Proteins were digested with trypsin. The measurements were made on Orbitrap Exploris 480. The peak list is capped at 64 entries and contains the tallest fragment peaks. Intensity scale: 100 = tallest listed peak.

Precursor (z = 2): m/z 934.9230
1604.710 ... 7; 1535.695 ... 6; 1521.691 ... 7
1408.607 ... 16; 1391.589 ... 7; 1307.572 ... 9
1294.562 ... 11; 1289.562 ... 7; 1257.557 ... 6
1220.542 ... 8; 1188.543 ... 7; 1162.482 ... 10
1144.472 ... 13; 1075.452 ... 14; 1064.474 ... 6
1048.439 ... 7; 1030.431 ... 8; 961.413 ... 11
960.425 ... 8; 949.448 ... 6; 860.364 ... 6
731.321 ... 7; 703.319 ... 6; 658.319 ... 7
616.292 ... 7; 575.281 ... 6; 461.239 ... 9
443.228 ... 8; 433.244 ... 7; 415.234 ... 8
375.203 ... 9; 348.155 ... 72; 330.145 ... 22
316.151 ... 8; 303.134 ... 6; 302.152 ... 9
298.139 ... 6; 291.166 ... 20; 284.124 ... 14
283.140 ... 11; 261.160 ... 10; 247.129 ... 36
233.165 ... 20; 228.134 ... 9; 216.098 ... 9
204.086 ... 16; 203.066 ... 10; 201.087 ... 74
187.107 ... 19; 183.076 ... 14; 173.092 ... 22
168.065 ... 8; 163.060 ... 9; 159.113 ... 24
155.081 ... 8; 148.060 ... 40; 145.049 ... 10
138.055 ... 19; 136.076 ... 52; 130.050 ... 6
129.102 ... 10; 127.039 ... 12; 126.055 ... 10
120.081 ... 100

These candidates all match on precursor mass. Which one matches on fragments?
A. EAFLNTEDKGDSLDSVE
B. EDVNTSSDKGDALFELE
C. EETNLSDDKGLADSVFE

Candidate A, EAFLNTEDKGDSLDSVE.

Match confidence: 0.99
Peaks accounted for:
- imm(F), 120.081
- y_1-H2O, 130.050
- y_1, 148.060
- internal SV-CO, 159.113
- a_2, 173.092
- b_2-H2O, 183.076
- internal SV, 187.107
- b_2, 201.087
- internal DS, 203.066
- internal NT, 216.098
- internal LN, 228.134
- internal FL-CO, 233.165
- y_2, 247.129
- internal FL, 261.160
- y_3-H2O, 316.151
- b_3-H2O, 330.145
- b_3, 348.155
- internal FLN, 375.203
- a_4, 433.244
- b_4-H2O, 443.228
- b_4, 461.239
- b_5, 575.281
- b_6-H2O, 658.319
- y_9, 949.448
- y_10, 1064.474
- b_11, 1220.542
- b_12-H2O, 1289.562
- y_12, 1294.562
- b_12, 1307.572
- y_13-NH3, 1391.589
- y_13, 1408.607
- y_14, 1521.691
- b_14, 1535.695
- b_15-H2O, 1604.710